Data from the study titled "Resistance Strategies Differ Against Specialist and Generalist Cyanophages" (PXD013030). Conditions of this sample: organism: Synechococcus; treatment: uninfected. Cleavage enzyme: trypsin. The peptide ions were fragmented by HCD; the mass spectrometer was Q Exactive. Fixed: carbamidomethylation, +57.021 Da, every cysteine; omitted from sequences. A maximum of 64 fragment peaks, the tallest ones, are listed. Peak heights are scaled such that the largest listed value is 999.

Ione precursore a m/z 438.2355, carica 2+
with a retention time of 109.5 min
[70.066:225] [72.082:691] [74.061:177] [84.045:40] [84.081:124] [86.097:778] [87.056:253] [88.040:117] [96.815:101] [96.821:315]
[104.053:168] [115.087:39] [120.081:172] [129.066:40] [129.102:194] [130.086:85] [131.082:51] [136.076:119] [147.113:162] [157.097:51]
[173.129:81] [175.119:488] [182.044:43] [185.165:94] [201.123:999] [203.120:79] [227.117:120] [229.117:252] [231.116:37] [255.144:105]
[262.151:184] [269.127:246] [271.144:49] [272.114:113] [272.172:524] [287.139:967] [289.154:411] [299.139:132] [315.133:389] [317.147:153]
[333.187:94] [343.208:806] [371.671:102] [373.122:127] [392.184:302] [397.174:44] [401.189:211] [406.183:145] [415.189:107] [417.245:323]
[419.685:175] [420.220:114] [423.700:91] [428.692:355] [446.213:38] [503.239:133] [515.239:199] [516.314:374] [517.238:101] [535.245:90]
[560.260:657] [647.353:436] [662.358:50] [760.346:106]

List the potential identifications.
DLMVIER - 95%

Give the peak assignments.
mz,ion
72.082,immonium V
84.045,immonium E-H2O
86.097,immonium L/I
88.040,a1
104.053,immonium M
175.119,y1
201.123,a2
229.117,b2
417.245,y3
516.314,y4
647.353,y5

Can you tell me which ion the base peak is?
The peak at m/z 201.123 belongs to a2, i.e. the first 2 residues (DL), charge 1+, minus CO.

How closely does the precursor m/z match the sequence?
Computed m/z 438.2364, giving -2.0 ppm error.